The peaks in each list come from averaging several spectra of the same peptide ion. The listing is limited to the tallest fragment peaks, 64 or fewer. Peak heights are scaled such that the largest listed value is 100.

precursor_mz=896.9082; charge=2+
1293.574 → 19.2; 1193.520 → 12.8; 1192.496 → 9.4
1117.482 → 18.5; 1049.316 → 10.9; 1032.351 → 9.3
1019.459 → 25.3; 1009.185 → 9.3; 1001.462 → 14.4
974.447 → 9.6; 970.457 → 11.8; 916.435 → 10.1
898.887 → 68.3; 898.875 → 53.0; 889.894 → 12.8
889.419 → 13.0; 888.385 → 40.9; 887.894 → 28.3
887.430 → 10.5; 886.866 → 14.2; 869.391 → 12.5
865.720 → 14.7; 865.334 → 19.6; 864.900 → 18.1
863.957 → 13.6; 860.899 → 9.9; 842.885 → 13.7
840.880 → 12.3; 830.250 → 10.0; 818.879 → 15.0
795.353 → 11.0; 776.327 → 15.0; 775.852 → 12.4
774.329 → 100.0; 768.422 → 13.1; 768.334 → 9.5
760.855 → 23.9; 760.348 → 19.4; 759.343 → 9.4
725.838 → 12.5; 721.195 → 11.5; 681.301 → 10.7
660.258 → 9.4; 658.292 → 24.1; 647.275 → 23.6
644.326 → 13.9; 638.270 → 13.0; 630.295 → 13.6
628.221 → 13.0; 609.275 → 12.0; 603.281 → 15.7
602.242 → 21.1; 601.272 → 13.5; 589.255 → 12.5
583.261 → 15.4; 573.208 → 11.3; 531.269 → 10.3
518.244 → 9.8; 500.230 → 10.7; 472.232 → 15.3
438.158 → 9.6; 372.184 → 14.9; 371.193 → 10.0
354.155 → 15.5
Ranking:
1. IEQETGTM[Oxidation]LPC[Carbamidomethyl]GPSEK (confident, 99%)
Molecular formula: C73H121N19O29S2
Calculated monoisotopic mass: 1791.8019 Da
Share of listed intensity explained: 45%
Bond coverage: 8 of 15
Residues whose order the peaks leave open: I1-E2, P10-K16
What each peak is:
1293.574 → 19.2 y12; 1193.520 → 12.8 ?; 1192.496 → 9.4 y11
1117.482 → 18.5 y10-H2O; 1049.316 → 10.9 ?; 1032.351 → 9.3 ?
1019.459 → 25.3 b9; 1009.185 → 9.3 ?; 1001.462 → 14.4 b9-H2O
974.447 → 9.6 ?; 970.457 → 11.8 y9-CH4SO; 916.435 → 10.1 ?
898.887 → 68.3 ?; 898.875 → 53.0 ?; 889.894 → 12.8 ?
889.419 → 13.0 ?; 888.385 → 40.9 precursor-NH3++; 887.894 → 28.3 precursor-H2O++
887.430 → 10.5 y8; 886.866 → 14.2 ?; 869.391 → 12.5 y8-H2O
865.720 → 14.7 ?; 865.334 → 19.6 ?; 864.900 → 18.1 precursor-CH4SO++
863.957 → 13.6 ?; 860.899 → 9.9 ?; 842.885 → 13.7 ?
840.880 → 12.3 ?; 830.250 → 10.0 ?; 818.879 → 15.0 ?
795.353 → 11.0 ?; 776.327 → 15.0 ?; 775.852 → 12.4 y14++
774.329 → 100.0 y7; 768.422 → 13.1 ?; 768.334 → 9.5 ?
760.855 → 23.9 ?; 760.348 → 19.4 ?; 759.343 → 9.4 b7
725.838 → 12.5 ?; 721.195 → 11.5 ?; 681.301 → 10.7 ?
660.258 → 9.4 y6-NH3; 658.292 → 24.1 b6; 647.275 → 23.6 y12++
644.326 → 13.9 ?; 638.270 → 13.0 y12-H2O++; 630.295 → 13.6 a6
628.221 → 13.0 ?; 609.275 → 12.0 ?; 603.281 → 15.7 ?
602.242 → 21.1 ?; 601.272 → 13.5 b5; 589.255 → 12.5 ?
583.261 → 15.4 b5-H2O; 573.208 → 11.3 ?; 531.269 → 10.3 ?
518.244 → 9.8 ?; 500.230 → 10.7 b4; 472.232 → 15.3 a4
438.158 → 9.6 ?; 372.184 → 14.9 ?; 371.193 → 10.0 b3
354.155 → 15.5 b3-NH3

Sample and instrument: Taxon: Zea mays. Acquired with CID fragmentation.